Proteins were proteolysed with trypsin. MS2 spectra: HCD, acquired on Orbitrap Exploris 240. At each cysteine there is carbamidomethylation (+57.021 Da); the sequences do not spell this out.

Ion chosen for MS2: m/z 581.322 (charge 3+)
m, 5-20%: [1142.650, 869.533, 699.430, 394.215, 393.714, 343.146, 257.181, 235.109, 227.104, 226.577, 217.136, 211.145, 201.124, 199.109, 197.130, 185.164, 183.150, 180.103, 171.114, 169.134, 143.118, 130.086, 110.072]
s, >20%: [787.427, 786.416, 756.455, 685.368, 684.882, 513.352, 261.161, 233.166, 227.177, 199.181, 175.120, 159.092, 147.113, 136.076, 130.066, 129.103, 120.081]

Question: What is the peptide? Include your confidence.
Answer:
* ILM(+15.99)PESWIGWPLRK (very high)

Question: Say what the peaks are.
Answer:
a2: 199.18
imm. W: 159.09
y4: 513.35
y6: 756.46
b2: 227.18
y1-H2O: 129.10
y11 2+: 684.88
y1: 147.11
y5: 699.43
y4 2+: 257.18
y1-NH3: 130.09
y7: 869.53
y9: 1142.65

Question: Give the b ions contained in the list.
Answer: b2.